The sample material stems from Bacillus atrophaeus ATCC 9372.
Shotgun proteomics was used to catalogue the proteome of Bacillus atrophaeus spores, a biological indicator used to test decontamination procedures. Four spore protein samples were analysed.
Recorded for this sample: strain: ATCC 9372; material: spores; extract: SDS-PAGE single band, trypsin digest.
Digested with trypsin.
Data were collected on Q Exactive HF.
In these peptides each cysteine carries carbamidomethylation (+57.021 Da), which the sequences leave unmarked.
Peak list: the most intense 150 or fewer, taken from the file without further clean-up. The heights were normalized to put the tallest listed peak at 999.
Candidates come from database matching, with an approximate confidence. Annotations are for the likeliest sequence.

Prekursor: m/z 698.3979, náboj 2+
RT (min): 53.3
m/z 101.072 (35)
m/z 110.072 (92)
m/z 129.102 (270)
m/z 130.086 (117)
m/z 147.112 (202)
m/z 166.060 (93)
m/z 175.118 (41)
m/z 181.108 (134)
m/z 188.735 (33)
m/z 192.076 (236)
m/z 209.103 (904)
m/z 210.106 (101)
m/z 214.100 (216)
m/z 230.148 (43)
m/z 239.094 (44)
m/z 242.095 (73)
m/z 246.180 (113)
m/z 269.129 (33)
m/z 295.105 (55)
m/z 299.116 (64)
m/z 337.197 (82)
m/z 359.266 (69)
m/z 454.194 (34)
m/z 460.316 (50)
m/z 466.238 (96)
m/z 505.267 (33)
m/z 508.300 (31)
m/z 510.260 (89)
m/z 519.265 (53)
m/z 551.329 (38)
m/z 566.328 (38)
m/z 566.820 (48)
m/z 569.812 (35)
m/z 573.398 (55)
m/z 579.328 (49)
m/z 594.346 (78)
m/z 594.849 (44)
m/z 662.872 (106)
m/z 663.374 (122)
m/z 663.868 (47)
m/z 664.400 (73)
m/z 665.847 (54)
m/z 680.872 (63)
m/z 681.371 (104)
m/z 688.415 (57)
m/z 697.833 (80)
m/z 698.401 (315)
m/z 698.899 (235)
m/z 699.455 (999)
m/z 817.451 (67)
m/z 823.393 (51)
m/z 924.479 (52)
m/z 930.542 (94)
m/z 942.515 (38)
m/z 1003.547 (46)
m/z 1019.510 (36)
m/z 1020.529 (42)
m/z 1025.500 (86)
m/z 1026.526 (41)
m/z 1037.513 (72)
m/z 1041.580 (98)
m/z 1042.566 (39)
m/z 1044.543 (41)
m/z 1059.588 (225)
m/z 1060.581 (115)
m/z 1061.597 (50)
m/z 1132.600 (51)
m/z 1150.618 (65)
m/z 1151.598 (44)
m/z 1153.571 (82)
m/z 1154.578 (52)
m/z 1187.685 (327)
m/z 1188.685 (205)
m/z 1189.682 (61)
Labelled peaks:
- y1 +K, 147.112
- y2 +V, 246.180
- y3 +L, 359.266
- y4 +T, 460.316
- y5 +L, 573.398
- y6 +D, 688.415
- y7 +E, 817.451
- y8 +L, 930.542
- y9 +E, 1059.588
- y10 +K, 1187.685
- y10++, 594.346
- y11++ +H, 662.872
- b2 +AH, 209.103
- b3 +K, 337.197
- b4 +E, 466.238
- b5 +L, 579.328
- b7 +ED, 823.393
- b9 +LT, 1037.513
- b9++, 519.265
- b10 +L, 1150.618
- y1-H2O, 129.102
- y1-NH3, 130.086
- y9-H2O, 1041.580
- y9-NH3, 1042.566
- b9-H2O, 1019.510
- b9-H2O++, 510.260
- b10-H2O, 1132.600
- a2, 181.108
- a5, 551.329
- imm. H, 110.072
- b2 isotope, 210.106
- y10++ isotope, 594.849
- y11++ isotope, 663.374
- y10 isotope, 1188.685
- y10 2nd isotope, 1189.682
Putative IDs:
1) AHKELEDLTLVK (99%)
Calculated monoisotopic mass: 1394.7769 Da
Matched intensity: 53%
Protein: Argininosuccinate synthase (argG, A0ABM5LZZ9)